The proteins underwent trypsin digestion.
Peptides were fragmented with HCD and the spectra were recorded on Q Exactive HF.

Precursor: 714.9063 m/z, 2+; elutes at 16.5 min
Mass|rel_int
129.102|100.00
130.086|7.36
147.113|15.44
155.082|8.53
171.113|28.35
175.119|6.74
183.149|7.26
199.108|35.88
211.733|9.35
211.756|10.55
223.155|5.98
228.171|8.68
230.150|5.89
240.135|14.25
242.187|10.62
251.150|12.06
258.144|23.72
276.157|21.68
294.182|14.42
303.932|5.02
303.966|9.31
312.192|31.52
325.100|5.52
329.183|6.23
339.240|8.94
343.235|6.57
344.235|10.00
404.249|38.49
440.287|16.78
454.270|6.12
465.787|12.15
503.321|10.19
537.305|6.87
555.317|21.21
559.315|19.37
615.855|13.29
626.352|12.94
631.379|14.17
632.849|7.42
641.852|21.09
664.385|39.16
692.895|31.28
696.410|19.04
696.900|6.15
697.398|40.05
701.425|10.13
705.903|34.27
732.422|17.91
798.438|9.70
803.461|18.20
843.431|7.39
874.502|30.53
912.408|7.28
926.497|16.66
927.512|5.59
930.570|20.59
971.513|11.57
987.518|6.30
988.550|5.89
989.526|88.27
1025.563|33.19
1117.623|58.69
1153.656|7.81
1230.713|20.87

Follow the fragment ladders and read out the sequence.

A neutral mass of 1427.798 Da follows from the precursor at m/z 714.9063 with charge 2+.

y fragments, read from the C-terminus, starting with one water and one proton (19.018):
y1 147.113: +128.095 = K
y2 276.157: +129.044 = E
y3 404.249: +128.092 = K
y4 503.321: +99.072 = V
y? 631.379: +128.058 = a gap that could be Q, or A + G
y? 732.422: +101.043 = T
y? 803.461: +71.039 = A
y? 874.502: +71.041 = A
y? 989.526: +115.024 = D
y? 1117.623: +128.097 = K
y? 1230.713: +113.090 = L/I
Step from the last y ion to MH+: 198.09 = a gap that could be P + T

Take a proton (1.007) as the start and read the b series from the N-terminus:
b2 199.108: +198.101 = a gap that could be P + T
b3 312.192: +113.084 = L/I
b4 440.287: +128.095 = K
b5 555.317: +115.030 = D
b6 626.352: +71.035 = A
b7 697.398: +71.046 = A
b8 798.438: +101.040 = T
b? 926.497: +128.059 = a gap that could be Q, or A + G
b? 1025.563: +99.066 = V
b? 1153.656: +128.093 = K
MH+ - H2O - last b ion: 257.14 = a gap that could be E + K, or R + T

What the steps support is (198.101 Da)LKDAAT(128.059 Da)VKEK; they leave the rest open. Each L may be isoleucine.

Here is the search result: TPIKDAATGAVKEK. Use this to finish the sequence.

- TP: calculated 198.100, observed 198.101
- GA: calculated 128.059, observed 128.059
Whole peptide: calculated 1427.798 Da, measured 1427.798.

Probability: 99%
Peak identities:
ion	m/z
y1-18	129.102
y10	989.526
y11	1117.623
b7	697.398
y13^2+	664.385
y3	404.249
b2	199.108
prec-18^2+	705.903
b11	1025.563
b3	312.192
y9	874.502
a2	171.113
y2-18	258.144
y2	276.157
b5	555.317
b13^2+	641.852
y12	1230.713
y11^2+	559.315
y8	803.461
y7	732.422
b4	440.287
b10	926.497
y1	147.113
b3-18	294.182
y6	631.379
y12^2+	615.855
b6	626.352
y10-18	971.513
internal-IK	242.187
y4	503.321
b8	798.438
internal-PIK	339.240
internal-VK	228.171
b12	1153.656
b13-18^2+	632.849
y1-17	130.086
b5-18	537.305
internal-TGAV	329.183
internal-PIKD	454.270